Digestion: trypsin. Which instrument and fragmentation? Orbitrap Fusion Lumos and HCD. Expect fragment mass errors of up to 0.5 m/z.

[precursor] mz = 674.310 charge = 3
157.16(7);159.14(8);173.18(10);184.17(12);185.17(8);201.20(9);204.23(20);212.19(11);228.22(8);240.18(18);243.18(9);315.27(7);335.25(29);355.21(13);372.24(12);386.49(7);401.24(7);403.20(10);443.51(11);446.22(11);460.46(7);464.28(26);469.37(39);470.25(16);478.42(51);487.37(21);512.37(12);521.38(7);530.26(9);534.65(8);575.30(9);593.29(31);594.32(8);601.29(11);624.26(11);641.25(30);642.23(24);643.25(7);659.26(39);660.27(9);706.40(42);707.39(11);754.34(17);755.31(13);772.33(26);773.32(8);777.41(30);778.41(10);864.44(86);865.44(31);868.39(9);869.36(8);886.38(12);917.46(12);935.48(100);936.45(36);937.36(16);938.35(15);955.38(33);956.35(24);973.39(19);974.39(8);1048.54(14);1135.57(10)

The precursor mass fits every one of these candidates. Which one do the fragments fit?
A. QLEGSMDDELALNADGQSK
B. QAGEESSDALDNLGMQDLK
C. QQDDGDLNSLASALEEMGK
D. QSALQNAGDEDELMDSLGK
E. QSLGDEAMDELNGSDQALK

QQDDGDLNSLASALEEMGK, labeled C.

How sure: 0.99
Peak annotations:
204.23,y2
240.18,b2-NH3
335.25,y3
355.21,b3-NH3
372.24,b3
446.22,y4-H2O
464.28,y4
478.42,b9-H2O++
487.37,b9++
534.65,b10-H2O++
575.30,y5-H2O
593.29,y5
594.32,y5 isotope
641.25,b6-H2O
659.26,b6
660.27,b6 isotope
706.40,y6
707.39,y6 isotope
754.34,b7-H2O
772.33,b7
773.32,b7 isotope
777.41,y7
778.41,y7 isotope
864.44,y8
865.44,y8 isotope
868.39,b8-H2O
886.38,b8
917.46,y9-H2O
935.48,y9
936.45,y9 isotope
955.38,b9-H2O
956.35,b9-H2O isotope
973.39,b9
974.39,b9 isotope
1048.54,y10
1135.57,y11